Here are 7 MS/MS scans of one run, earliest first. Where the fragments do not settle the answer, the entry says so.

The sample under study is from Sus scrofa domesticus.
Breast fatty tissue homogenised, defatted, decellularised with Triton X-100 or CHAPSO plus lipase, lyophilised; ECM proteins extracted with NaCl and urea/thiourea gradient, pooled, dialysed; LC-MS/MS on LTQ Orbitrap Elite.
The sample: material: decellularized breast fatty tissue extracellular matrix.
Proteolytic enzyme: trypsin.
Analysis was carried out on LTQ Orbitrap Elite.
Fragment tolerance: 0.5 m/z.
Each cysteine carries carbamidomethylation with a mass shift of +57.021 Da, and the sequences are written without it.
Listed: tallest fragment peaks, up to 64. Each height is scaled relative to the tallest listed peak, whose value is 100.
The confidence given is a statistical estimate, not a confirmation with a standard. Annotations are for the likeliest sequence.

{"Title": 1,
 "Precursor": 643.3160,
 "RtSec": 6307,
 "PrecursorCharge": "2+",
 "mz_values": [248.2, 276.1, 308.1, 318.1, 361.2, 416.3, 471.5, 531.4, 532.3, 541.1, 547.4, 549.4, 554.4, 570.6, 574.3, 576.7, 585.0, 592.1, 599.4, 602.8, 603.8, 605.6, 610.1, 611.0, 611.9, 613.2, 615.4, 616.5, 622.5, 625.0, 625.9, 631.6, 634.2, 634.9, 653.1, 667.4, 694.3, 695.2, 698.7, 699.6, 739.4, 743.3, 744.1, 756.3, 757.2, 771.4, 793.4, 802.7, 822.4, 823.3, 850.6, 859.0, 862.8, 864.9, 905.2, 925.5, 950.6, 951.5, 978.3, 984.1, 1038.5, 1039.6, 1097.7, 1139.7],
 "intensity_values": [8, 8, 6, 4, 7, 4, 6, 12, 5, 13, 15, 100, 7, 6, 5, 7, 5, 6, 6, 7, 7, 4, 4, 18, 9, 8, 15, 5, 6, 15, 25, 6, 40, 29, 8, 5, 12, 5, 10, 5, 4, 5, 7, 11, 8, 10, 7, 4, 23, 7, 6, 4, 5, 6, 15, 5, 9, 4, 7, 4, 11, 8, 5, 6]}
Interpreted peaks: 248.2 -> y2; 361.2 -> y3; 547.4 -> y4; 694.3 -> y5; 822.4 -> y6; 950.6 -> y7; 549.4 -> y8++; 739.4 -> b6; 925.5 -> b7; 1038.5 -> b8; 1139.7 -> b9; 318.1 -> b3-H2O; 574.3 -> b5-H2O; 308.1 -> a3; 634.2 -> parent-H2O++; 695.2 -> y5 isotope; 823.3 -> y6 isotope; 951.5 -> y7 isotope; 1039.6 -> b8 isotope
Candidates, best first:
1. STFQQM[Oxidation]WITK - very high

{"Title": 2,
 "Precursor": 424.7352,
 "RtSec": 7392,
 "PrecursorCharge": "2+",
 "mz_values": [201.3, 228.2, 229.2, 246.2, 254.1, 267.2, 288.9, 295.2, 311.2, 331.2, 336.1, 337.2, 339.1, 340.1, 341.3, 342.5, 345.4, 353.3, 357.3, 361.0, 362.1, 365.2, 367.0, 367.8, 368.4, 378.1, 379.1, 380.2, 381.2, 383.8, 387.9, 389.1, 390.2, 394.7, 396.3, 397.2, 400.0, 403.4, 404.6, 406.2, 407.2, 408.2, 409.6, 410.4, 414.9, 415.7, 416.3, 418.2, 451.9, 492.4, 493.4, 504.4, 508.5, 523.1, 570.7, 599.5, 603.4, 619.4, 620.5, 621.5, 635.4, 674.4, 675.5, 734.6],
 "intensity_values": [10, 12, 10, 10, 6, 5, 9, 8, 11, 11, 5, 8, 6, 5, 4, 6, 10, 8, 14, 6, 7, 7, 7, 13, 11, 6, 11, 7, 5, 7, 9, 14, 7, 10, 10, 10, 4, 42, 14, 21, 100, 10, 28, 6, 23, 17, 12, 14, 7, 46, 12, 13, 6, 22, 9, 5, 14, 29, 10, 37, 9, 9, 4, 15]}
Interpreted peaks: 246.2 -> y2; 345.4 -> y3; 368.4 -> y6++; 201.3 -> b2; 403.4 -> b3; 504.4 -> b4; 603.4 -> b5; 674.4 -> b6; 228.2 -> y2-H2O; 675.5 -> b6 isotope
Candidates, best first:
1. LSW[Oxidation]TVAR - very low
2. LDKLGM[Oxidation]R - very low
More than one sequence is compatible with the scan.

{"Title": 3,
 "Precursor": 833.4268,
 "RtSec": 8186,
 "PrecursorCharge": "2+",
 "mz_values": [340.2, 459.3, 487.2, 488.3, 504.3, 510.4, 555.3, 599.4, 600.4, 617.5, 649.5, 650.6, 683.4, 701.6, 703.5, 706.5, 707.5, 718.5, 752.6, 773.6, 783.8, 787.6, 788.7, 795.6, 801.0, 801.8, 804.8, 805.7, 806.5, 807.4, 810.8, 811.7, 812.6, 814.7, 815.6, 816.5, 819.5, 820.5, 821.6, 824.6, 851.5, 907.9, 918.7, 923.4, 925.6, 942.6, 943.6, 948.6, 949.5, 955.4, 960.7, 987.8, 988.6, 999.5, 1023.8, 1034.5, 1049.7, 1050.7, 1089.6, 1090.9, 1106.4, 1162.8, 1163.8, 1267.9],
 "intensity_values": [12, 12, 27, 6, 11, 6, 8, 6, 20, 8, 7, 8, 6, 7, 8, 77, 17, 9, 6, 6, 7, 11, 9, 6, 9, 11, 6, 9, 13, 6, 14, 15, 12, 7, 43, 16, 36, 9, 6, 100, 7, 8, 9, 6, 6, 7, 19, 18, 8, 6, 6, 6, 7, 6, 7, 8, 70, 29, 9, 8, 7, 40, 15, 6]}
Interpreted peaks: 510.4 -> y4; 706.5 -> y6; 819.5 -> y7; 948.6 -> y8; 1049.7 -> y9; 1162.8 -> y10; 504.3 -> b4; 617.5 -> b5; 718.5 -> b6; 960.7 -> b8; 340.2 -> b3-NH3; 487.2 -> b4-NH3; 599.4 -> b5-H2O; 600.4 -> b5-NH3; 701.6 -> b6-NH3; 942.6 -> b8-H2O; 943.6 -> b8-NH3; 824.6 -> parent-H2O++; 488.3 -> b4-NH3 isotope; 707.5 -> y6 isotope; 820.5 -> y7 isotope; 949.5 -> y8 isotope; 1050.7 -> y9 isotope; 1163.8 -> y10 isotope
Candidates, best first:
1. QNNFITELPVESFK - high

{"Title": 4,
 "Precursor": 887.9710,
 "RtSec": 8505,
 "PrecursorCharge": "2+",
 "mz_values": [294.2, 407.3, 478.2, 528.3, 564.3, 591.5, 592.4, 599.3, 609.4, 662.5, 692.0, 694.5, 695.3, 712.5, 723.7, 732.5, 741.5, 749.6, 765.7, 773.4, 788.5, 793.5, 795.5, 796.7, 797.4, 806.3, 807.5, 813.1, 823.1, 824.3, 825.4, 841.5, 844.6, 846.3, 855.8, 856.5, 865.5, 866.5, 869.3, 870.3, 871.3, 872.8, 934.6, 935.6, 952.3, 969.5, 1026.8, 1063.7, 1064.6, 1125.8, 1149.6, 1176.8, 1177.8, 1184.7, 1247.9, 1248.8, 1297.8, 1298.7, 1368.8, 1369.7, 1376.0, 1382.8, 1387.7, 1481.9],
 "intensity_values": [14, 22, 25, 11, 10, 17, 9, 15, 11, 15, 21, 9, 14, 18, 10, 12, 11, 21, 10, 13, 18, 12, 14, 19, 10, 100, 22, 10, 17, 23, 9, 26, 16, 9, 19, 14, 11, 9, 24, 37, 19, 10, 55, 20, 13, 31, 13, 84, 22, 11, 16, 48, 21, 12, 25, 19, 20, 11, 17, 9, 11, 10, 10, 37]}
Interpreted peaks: 294.2 -> y2; 407.3 -> y3; 478.2 -> y4; 591.5 -> y5; 662.5 -> y6; 749.6 -> y7; 806.3 -> y8; 934.6 -> y9; 1063.7 -> y10; 1176.8 -> y11; 1247.9 -> y12; 1376.0 -> y13; 795.5 -> y15++; 528.3 -> b5; 599.3 -> b6; 712.5 -> b7; 841.5 -> b8; 969.5 -> b9; 1184.7 -> b12; 1297.8 -> b13; 1368.8 -> b14; 1481.9 -> b15; 732.5 -> y7-NH3; 788.5 -> y8-H2O; 694.5 -> b7-H2O; 807.5 -> y8 isotope; 935.6 -> y9 isotope; 1064.6 -> y10 isotope; 1177.8 -> y11 isotope; 1248.8 -> y12 isotope; 1298.7 -> b13 isotope; 1369.7 -> b14 isotope
Candidates, best first:
1. ANVDQALEQGSALALFK - very high

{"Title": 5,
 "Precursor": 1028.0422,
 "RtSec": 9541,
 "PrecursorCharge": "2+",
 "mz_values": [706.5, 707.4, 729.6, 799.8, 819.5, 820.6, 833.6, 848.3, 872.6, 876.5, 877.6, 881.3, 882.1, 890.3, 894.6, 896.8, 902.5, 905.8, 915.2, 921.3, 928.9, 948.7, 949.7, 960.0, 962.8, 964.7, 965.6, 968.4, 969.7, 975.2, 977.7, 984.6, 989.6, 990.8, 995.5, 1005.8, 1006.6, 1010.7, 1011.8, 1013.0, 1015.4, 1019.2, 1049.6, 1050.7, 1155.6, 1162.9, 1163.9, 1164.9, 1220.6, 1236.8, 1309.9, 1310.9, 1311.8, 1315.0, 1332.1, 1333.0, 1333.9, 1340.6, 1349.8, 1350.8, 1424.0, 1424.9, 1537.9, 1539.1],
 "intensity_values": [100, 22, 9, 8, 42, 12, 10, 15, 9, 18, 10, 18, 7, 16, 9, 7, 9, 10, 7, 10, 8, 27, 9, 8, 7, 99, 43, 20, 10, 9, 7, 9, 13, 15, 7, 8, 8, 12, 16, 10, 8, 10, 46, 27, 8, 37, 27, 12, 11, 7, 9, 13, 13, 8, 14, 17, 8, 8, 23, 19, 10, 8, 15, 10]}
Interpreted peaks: 706.5 -> y6; 819.5 -> y7; 948.7 -> y8; 1049.6 -> y9; 1162.9 -> y10; 1309.9 -> y11; 1424.0 -> y12; 1537.9 -> y13; 833.6 -> y14++; 1006.6 -> b8; 1236.8 -> b10; 1349.8 -> b11; 962.8 -> y16-H2O++; 876.5 -> b7-NH3; 989.6 -> b8-NH3; 1019.2 -> parent-H2O++; 707.4 -> y6 isotope; 820.6 -> y7 isotope; 877.6 -> b7-NH3 isotope; 949.7 -> y8 isotope; 1050.7 -> y9 isotope; 1163.9 -> y10 isotope; 1350.8 -> b11 isotope; 1424.9 -> y12 isotope; 1539.1 -> y13 isotope
Candidates, best first:
1. LYLQNNFITELPVESFK - very high

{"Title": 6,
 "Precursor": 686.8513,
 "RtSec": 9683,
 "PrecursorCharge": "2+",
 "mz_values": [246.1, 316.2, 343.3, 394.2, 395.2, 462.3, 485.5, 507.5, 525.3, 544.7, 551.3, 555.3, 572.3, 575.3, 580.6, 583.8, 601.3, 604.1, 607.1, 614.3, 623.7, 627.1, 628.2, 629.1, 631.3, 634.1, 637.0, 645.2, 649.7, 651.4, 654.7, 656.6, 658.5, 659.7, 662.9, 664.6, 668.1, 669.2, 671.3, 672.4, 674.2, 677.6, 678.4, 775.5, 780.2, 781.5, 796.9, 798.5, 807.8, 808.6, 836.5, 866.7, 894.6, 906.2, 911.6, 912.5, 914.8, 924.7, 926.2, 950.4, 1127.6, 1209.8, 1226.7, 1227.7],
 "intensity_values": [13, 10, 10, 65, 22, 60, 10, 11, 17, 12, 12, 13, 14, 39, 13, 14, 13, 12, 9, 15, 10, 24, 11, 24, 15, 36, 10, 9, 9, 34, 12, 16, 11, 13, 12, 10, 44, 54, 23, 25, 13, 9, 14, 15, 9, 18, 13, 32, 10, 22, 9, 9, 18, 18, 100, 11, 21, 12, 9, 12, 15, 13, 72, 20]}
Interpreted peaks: 246.1 -> y2; 462.3 -> y4; 575.3 -> y5; 343.3 -> b3; 798.5 -> b7; 911.6 -> b8; 1127.6 -> b10; 1226.7 -> b11; 781.5 -> b7-NH3; 894.6 -> b8-NH3; 912.5 -> b8 isotope; 1227.7 -> b11 isotope
Candidates, best first:
1. NLDLNDIISEVQ - moderate

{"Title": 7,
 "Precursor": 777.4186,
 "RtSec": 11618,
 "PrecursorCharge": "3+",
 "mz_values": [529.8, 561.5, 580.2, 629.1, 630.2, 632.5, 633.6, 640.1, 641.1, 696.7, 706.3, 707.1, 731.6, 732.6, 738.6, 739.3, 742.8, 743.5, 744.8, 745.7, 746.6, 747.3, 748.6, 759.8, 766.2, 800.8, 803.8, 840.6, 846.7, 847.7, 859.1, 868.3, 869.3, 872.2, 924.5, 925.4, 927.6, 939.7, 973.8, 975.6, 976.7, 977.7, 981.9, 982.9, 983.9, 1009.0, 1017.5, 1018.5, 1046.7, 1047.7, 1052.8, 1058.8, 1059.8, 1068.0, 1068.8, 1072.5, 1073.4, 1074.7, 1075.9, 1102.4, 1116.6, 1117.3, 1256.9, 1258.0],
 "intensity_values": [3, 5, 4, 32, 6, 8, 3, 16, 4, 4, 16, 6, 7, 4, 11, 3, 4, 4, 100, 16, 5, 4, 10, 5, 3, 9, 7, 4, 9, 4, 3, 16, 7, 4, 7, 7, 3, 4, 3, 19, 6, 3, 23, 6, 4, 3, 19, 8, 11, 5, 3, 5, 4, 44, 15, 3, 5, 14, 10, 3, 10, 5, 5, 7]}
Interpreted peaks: no ion series assigned
Candidates, best first: no confident match